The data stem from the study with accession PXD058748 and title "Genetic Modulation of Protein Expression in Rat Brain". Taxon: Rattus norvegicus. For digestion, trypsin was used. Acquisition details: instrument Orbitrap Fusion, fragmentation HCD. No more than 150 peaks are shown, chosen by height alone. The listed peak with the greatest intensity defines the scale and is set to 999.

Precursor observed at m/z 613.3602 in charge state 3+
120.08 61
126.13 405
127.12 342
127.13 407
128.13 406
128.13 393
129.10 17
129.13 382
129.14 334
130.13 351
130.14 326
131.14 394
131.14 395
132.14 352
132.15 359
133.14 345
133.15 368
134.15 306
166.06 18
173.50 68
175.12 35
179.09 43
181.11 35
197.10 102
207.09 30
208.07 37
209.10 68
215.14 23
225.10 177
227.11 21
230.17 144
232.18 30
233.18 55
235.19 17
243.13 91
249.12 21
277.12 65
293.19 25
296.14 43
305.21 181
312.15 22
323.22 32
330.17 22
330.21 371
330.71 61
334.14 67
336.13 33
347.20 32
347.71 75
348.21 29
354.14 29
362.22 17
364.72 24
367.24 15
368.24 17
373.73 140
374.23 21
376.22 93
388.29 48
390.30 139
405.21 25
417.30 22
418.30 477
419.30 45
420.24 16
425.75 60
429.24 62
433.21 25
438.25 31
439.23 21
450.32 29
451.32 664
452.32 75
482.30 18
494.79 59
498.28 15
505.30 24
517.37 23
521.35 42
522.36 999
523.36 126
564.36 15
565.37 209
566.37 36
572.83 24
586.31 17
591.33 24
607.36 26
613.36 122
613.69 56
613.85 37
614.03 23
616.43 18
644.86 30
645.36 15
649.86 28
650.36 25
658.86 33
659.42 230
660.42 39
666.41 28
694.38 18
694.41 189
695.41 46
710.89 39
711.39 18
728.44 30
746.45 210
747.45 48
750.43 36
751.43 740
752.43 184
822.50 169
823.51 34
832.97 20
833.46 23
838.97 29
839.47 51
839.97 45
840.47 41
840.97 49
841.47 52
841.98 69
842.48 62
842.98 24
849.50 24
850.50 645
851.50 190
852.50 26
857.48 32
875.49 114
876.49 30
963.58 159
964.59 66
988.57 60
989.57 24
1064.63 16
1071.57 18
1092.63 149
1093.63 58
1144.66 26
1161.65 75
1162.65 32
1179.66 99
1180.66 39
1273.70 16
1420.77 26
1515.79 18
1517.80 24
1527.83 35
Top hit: (tmtpro)-IFEGVLESHAK(tmtpro) (prob. 90%); alternatively (tmtpro)-LFDALTVGHEK(tmtpro) (prob. 5%)
PTMs: a TMTpro tag on the N-terminus and a TMTpro tag on K11
Elemental formula: C72[13C]14H138N16[15N]4O23
Monoisotopic mass: 1837.0595 Da
Bond coverage: 10 of 10
Neutral mass: 1837.059 Da
Matched peaks under the best match: y2 at 522.36; b4 at 751.43; y1 at 451.32; b5 at 850.50; b1 at 418.30; tag reporter at 127.13; tag reporter at 128.13; tag reporter at 126.13; tag reporter at 131.14; tag reporter at 131.14; tag reporter at 128.13; tag reporter at 129.13; y3++ at 330.21; tag reporter at 133.15; tag reporter at 132.15; tag reporter at 132.14; tag reporter at 130.13; tag reporter at 133.14; tag reporter at 127.12; tag reporter at 129.14; tag reporter at 130.14; tag reporter at 134.15; y3 at 659.42; y4 at 746.45; b2 at 565.37; b5 iso1 at 851.50; b3 at 694.41; b4 iso1 at 752.43; whole tag at 305.21; int. SH at 225.10; a5 at 822.50; b6 at 963.58; b7 at 1092.63; y4++ at 373.73; a1 at 390.30; y2 iso1 at 523.36; p+++ at 613.36; y5 at 875.49; int. SH-CO at 197.10; b8 at 1179.66; int. LE at 243.13; b8-H2O at 1161.65; y1 iso1 at 452.32; int. HA at 209.10; int. FEG at 334.14; b6 iso1 at 964.59; int. FE at 277.12; y5-H2O++ at 429.24; imm. F at 120.08; y3++ iso1 at 330.71; y6 at 988.57; y6++ at 494.79; b7 iso1 at 1093.63; p+++ iso1 at 613.69; y4 iso1 at 747.45; b3 iso1 at 695.41; b1 iso1 at 419.30; int. SHA at 296.14; y10++ at 710.89; b8 iso1 at 1180.66; y3 iso1 at 660.42; b2 iso1 at 566.37; int. HA-CO at 181.11; a5 iso1 at 823.51; int. ESH-H2O at 336.13; b9++ at 658.86; b8-H2O iso1 at 1162.65; y5-H2O at 857.48; y5++ at 438.25; int. SH-H2O at 207.09; y5 iso1 at 876.49; y4-H2O at 728.44; int. ESH at 354.14; b9-H2O++ at 649.86; a3 at 666.41; b5 iso2 at 852.50; p-H2O+++ at 607.36; y10 at 1420.77; y8 at 1144.66; int. FEGV at 433.21; b9-H2O++ iso1 at 650.36; y4-H2O++ at 364.72; y6 iso1 at 989.57; y8++ at 572.83; p+++ iso2 at 614.03; int. LE-CO at 215.14; int. LES at 330.17; int. LES-H2O at 312.15; y4++ iso1 at 374.23; int. FE-CO at 249.12; b10++ at 694.38; y10++ iso1 at 711.39; a7 at 1064.63; y9 at 1273.70